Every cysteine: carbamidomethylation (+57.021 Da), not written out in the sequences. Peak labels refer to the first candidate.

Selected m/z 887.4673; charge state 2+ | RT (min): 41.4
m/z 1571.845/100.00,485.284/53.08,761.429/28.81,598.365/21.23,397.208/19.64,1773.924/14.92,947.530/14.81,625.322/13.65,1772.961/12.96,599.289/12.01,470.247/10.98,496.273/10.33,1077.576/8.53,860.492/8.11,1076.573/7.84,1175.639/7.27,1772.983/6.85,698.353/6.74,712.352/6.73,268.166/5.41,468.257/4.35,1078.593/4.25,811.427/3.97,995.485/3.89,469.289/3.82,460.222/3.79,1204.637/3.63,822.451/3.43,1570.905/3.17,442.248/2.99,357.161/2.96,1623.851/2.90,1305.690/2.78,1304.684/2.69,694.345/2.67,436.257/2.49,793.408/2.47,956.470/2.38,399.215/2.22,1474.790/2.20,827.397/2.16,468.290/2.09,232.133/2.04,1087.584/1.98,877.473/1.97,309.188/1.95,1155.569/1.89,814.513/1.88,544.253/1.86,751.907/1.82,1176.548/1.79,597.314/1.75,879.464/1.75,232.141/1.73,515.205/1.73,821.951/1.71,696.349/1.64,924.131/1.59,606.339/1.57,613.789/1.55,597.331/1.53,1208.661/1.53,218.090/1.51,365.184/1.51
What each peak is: 232.141 -> y2+ | 485.284 -> y5+ | 598.365 -> y6+ | 761.429 -> y7+ | 860.492 -> y8+ | 947.530 -> y9+ | 1076.573 -> y10+ | 1175.639 -> y11+ | 1304.684 -> y12+ | 1474.790 -> y14+ | 1571.845 -> y15+ | 821.951 -> y16++ | 357.161 -> b4+ | 470.247 -> b5+ | 599.289 -> b6+ | 698.353 -> b7+ | 827.397 -> b8+ | 1176.548 -> b11+ | 468.257 -> y5-NH3+ | 995.485 -> b10-H2O+ | 442.248 -> a5+ | 1773.924 -> prec+ | 268.166 -> int(PGI) | 397.208 -> int(PGIE) | 496.273 -> int(PGIEV) | 625.322 -> int(PGIEVE) | 1077.576 -> y10+ isotope | 1305.690 -> y12+ isotope
Sequence: MAPGIEVESVYIPGVGR
Match probability: 99%
Error: +3.9 ppm; Share of listed intensity explained: 78%; Taxon: Caulobacter vibrioides; Precursor neutral mass: 1772.920 Da

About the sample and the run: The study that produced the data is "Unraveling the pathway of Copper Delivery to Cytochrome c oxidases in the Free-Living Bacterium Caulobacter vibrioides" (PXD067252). The analysed material came from Caulobacter vibrioides NA1000. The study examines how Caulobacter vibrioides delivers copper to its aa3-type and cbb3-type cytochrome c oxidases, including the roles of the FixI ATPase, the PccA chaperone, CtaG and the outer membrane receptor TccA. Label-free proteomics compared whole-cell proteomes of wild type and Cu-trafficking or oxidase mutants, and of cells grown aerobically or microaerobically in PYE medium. Experimental condition: strain: NA1000; material: whole cells. Digest: trypsin. These spectra were measured on timsTOF Pro.